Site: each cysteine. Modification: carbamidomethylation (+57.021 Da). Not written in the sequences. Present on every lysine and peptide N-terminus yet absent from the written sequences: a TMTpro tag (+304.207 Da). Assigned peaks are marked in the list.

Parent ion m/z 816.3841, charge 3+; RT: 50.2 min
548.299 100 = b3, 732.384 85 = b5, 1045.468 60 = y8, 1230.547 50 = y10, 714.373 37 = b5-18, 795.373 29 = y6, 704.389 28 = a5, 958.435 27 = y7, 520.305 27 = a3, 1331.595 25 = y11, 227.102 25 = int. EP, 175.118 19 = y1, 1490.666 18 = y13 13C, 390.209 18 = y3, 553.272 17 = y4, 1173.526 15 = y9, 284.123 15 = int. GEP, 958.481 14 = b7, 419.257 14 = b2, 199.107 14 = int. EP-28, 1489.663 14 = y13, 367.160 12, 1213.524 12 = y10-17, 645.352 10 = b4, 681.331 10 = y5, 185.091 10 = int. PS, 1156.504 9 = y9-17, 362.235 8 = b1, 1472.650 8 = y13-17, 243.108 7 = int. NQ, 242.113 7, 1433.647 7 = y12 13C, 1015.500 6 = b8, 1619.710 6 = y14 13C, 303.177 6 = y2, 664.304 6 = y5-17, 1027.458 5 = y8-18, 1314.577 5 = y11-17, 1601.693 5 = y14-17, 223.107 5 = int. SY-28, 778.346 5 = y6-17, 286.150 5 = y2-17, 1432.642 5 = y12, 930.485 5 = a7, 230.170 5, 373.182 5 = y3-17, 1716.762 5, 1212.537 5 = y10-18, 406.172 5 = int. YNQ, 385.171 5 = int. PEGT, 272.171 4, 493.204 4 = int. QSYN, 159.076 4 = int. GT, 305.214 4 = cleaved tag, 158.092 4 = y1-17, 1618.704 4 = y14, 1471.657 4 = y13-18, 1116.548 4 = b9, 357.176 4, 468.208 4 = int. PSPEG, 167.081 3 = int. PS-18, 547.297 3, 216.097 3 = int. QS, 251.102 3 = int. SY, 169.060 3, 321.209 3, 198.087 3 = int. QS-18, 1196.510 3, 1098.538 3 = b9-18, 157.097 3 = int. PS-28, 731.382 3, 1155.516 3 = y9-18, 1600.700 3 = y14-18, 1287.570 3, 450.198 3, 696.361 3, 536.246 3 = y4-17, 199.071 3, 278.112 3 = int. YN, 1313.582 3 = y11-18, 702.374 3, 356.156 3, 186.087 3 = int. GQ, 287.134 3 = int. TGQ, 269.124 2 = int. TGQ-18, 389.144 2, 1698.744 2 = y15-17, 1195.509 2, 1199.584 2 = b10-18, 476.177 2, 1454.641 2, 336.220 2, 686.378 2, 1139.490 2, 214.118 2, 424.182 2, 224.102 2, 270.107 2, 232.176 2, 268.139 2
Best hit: GGEPSPEGTTGQSYNQYSQR [0.99]
Modifications: only the fixed ones | Formula: C96[13C]7H156N28[15N]2O39 | Monoisotopic mass: 2446.1321 Da | Precursor mass error: -0.7 ppm | Intensity explained: 90% | Bond coverage: 19 of 19 | Source protein: Fibronectin (FN1, P02751) | Precursor neutral mass: 2446.130 Da | Specificity: one end was not made by the enzyme | Residues the ladder does not order: none

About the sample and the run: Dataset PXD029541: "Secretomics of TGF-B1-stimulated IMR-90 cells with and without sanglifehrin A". Origin (species): Homo sapiens. Sample details: strain: IMR-90; material: lung fibroblast culture supernatant (secretome); method: TMT multiplexed, Orbitrap Fusion Lumos; extract: tryptic peptides. The enzyme used for digestion was trypsin.